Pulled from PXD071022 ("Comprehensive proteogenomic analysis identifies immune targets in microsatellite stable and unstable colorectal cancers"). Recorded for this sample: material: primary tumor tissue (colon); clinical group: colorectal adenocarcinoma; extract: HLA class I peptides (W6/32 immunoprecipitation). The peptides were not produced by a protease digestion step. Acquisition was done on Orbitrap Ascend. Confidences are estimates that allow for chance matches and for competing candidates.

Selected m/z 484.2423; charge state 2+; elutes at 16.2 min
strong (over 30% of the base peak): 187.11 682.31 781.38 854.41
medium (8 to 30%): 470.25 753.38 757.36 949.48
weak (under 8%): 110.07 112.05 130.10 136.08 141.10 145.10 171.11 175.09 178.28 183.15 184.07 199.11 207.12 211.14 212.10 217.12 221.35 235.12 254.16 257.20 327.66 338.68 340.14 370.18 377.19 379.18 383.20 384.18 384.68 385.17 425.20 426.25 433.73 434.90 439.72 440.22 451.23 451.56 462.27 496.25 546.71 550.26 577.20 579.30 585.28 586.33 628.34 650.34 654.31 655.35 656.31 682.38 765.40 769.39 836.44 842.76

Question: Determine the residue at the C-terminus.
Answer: A, alanine.

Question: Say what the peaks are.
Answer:
mz,ion
110.07,immonium H
175.09,a2
187.11,y2
340.14,b3
383.20,y7(2+)
439.72,b8(2+)
496.25,b4
628.34,y6
654.31,a6
682.31,b6
753.38,a7
765.40,y7
781.38,b7
836.44,y8

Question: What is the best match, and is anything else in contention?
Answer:
  MAHRGEVPA | 0.99

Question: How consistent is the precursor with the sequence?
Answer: m/z (calc) = 484.2425; error = -0.5 ppm.